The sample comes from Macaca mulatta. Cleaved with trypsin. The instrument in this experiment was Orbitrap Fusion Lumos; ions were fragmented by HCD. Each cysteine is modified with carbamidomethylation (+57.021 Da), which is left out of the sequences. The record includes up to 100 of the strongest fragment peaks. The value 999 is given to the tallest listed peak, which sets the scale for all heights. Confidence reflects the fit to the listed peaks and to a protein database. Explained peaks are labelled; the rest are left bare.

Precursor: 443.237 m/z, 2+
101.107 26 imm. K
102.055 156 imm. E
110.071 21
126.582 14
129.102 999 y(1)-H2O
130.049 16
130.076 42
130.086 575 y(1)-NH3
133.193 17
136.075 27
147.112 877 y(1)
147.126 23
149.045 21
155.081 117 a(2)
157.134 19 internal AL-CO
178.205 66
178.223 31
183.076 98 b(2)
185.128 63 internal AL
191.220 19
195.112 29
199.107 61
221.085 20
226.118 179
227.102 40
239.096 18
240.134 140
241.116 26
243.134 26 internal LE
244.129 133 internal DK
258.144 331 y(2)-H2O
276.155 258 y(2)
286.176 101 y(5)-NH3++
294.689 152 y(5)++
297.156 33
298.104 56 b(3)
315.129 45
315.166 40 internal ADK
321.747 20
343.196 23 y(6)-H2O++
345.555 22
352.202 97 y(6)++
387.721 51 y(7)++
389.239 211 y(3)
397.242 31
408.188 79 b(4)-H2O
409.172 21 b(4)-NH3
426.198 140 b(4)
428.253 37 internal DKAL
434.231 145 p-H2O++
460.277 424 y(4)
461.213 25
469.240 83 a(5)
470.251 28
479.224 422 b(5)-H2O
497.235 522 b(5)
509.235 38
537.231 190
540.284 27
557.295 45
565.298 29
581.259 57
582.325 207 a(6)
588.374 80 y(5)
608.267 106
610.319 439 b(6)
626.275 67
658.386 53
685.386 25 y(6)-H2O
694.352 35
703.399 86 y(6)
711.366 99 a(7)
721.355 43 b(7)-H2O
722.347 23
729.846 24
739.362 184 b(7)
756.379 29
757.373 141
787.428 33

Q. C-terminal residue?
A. That is lysine (K).

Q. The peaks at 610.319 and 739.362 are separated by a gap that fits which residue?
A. gap=129.043; residue=glutamate (E); residue mass=129.043

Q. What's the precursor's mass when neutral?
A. With 1.00728 as the proton mass, (m/z − 1.00728) × 2 = 884.459 Da.

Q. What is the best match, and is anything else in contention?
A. (pyro)-QADKALEK, 99%

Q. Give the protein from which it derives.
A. Histidine-rich glycoprotein (HRG, F6ZZL9), residues 157 to 164 (shared; other genes: 1).